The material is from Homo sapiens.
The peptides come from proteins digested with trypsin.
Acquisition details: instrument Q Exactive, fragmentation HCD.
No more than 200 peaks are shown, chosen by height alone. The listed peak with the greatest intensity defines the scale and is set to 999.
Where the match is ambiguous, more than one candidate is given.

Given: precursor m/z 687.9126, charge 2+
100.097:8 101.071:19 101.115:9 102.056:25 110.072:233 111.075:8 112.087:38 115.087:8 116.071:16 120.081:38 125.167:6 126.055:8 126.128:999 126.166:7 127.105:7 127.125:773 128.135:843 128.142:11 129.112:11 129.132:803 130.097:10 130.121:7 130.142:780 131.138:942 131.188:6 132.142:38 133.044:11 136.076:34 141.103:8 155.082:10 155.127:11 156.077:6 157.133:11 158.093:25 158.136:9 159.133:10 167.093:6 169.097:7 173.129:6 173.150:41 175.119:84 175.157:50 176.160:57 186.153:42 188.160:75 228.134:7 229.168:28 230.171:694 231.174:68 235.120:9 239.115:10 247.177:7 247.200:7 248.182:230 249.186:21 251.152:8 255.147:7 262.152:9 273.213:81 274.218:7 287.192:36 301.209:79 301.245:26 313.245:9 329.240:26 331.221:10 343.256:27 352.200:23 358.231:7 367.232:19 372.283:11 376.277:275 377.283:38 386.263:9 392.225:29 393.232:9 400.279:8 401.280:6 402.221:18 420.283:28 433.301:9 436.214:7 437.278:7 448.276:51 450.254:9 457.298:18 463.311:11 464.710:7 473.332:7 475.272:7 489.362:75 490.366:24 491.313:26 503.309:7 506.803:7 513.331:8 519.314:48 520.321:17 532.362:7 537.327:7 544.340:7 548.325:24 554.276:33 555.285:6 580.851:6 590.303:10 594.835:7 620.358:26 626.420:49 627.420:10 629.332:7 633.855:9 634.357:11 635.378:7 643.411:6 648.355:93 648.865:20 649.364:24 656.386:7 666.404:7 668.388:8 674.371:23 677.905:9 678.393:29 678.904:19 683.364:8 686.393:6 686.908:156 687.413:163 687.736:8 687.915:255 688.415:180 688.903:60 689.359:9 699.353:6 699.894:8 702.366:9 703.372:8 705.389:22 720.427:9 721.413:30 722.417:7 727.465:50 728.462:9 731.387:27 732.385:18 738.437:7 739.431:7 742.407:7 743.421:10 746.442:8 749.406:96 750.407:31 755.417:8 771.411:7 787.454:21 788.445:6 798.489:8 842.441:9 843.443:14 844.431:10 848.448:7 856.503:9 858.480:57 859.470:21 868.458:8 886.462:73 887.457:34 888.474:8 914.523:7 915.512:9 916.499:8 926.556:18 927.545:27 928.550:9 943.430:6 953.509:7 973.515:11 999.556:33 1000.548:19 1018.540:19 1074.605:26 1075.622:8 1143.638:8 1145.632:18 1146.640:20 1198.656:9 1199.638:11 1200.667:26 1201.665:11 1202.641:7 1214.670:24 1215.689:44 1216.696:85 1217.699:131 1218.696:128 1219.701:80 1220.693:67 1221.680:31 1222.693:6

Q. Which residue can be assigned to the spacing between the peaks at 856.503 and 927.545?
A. With a residue mass of 71.037, alanine (A) matches the gap of 71.042.

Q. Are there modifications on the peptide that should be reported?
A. Yep: a TMT 6/10/11-plex tag on the N-terminus and a TMT 6/10/11-plex tag on K8.

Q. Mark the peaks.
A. 376.28 is y_1 +K[+229.1629], 489.36 is y_2 +I, 626.42 is y_3 +H, 727.47 is y_4 +T, 856.50 is y_5 +E, 927.55 is y_6 +A, 1074.61 is y_7 +F, 301.21 is b_1 +[+229.1629]-A, 448.28 is b_2 +F, 519.31 is b_3 +A, 648.36 is b_4 +E, 749.41 is b_5 +T, 886.46 is b_6 +H, 999.56 is b_7 +I, 731.39 is b_5-H2O, 868.46 is b_6-H2O, 273.21 is a_1, 420.28 is a_2, 491.31 is a_3, 620.36 is a_4, 721.41 is a_5, 678.90 is precursor-H2O^2, 687.92 is precursor^2, 352.20 is internal THI, 102.06 is Imm-E, 110.07 is Imm-H, 120.08 is Imm-F, 230.17 is tag ion, 126.13 is tag reporter, 127.13 is tag reporter, 128.14 is tag reporter, 128.14 is tag reporter, 129.13 is tag reporter, 130.14 is tag reporter, 131.14 is tag reporter, 111.08 is Imm-H iso1, 132.14 is tag reporter iso1, 231.17 is tag ion iso1, 274.22 is a_1 iso1, 377.28 is y_1 iso1, 490.37 is y_2 iso1, 520.32 is b_3 iso1, 627.42 is y_3 iso1, 649.36 is b_4 iso1, 688.42 is precursor^2 iso1, 722.42 is a_5 iso1, 732.39 is b_5-H2O iso1, 750.41 is b_5 iso1, 928.55 is y_6 iso1

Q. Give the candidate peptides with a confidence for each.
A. [+229.1629]-AFAETHIK[+229.1629] (0.99)